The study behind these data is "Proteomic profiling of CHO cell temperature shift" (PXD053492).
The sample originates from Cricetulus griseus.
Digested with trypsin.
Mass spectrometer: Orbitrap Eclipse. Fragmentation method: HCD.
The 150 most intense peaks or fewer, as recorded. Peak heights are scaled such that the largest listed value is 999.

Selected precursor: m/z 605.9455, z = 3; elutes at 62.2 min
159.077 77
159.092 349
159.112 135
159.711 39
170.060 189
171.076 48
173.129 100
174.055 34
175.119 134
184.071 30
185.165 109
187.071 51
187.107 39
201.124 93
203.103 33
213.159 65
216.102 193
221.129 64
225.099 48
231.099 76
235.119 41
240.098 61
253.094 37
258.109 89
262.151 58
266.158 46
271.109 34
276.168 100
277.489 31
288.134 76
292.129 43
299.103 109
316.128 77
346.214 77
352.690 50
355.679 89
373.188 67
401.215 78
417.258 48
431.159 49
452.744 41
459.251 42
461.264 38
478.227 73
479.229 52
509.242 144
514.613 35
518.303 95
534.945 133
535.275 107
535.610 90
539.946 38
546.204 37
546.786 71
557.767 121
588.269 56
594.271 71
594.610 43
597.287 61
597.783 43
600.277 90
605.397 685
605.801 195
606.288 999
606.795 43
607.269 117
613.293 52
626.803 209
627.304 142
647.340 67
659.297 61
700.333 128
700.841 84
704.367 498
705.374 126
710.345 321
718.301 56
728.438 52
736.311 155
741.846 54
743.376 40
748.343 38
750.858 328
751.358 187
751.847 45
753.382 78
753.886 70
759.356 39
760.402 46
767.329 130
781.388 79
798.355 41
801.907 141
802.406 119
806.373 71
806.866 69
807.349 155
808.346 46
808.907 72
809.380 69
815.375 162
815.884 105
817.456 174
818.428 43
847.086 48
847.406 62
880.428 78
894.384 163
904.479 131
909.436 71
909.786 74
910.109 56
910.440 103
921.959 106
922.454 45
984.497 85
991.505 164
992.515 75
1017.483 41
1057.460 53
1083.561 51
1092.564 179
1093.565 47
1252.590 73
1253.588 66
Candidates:
1. WETFC[Carbamidomethyl]TSSLGETNKR (0.99)
Monoisotopic mass: 1814.8257 Da; Precursor error: -6.1 ppm; Matched intensity: 32%; Backbone bonds with an ion: 13 of 14; Protein: Serine/threonine-protein phosphatase 6 regulatory subunit 3 isoform X1 (Ppp6r3, A0A9J7JKW5); Location: 496-510; Species: Cricetulus griseus; Precursor neutral mass: 1814.815 Da; Residues whose order the peaks leave open: N13-K14
Peak identities:
- y1, 175.119
- y3, 417.258
- y4, 518.303
- y5, 647.340
- y6, 704.367
- y6++, 352.690
- y7, 817.456
- y8, 904.479
- y8++, 452.744
- y9, 991.505
- y10, 1092.564
- y10++, 546.786
- y11, 1252.590
- y11++, 626.803
- y12++, 700.333
- y13++, 750.858
- y14++, 815.375
- b2, 316.128
- y13-H2O++, 741.846
- y14-H2O++, 806.373
- a2, 288.134
- precursor-NH3+++, 600.277
- imm. W, 159.092
- y11++ isotope, 627.304
- y12++ isotope, 700.841
- y6 isotope, 705.374
- y13++ isotope, 751.358
- y14++ isotope, 815.884
- y9 isotope, 992.515
- y10 isotope, 1093.565
- y11 isotope, 1253.588